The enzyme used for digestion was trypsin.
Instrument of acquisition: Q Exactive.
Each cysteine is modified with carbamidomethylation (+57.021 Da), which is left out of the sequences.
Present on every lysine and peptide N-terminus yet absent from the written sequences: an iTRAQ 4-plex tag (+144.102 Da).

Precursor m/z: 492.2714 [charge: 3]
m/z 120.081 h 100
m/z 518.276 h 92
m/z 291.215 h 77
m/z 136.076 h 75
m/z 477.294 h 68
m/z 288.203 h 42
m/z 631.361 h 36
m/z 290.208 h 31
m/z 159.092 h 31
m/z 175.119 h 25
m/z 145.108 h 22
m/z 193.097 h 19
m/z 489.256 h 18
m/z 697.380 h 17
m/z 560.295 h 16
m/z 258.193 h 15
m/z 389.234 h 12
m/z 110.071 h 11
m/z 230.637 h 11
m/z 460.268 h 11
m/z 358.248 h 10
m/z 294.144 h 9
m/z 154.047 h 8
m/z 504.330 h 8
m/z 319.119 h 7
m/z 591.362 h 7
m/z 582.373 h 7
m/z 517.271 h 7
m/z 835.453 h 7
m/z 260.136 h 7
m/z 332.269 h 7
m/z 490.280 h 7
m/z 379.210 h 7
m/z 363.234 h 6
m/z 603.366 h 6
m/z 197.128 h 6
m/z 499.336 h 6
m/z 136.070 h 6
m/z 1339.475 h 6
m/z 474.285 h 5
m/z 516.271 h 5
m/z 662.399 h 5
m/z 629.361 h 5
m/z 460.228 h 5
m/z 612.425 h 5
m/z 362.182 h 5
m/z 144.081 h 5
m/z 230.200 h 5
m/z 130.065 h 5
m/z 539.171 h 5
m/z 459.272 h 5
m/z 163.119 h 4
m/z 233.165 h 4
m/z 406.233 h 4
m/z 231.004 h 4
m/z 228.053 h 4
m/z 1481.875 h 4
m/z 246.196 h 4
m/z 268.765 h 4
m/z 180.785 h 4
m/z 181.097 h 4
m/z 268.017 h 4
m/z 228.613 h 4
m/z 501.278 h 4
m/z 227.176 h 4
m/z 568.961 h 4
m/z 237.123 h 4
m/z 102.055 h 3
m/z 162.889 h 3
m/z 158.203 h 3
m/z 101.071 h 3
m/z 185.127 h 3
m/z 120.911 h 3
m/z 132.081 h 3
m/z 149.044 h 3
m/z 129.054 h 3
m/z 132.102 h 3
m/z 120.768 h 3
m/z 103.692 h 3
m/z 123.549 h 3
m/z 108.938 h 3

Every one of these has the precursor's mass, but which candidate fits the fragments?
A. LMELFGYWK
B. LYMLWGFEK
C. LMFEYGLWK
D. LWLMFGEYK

The answer is A, LMELFGYWK. The counts of b and y ions that match are 8 for A, 2 for B, 4 for C and 4 for D.

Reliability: 0.99
Explained peaks: {"102.055": "immonium E", "120.081": "immonium F", "136.076": "immonium Y", "145.108": "whole tag", "159.092": "immonium W", "230.200": "a1", "230.637": "y2-NH3²⁺", "258.193": "b1", "291.215": "y1", "389.234": "b2", "460.268": "y2-NH3", "477.294": "y2", "490.280": "a3", "518.276": "b3", "603.366": "a4", "631.361": "b4", "697.380": "y4", "835.453": "b6"}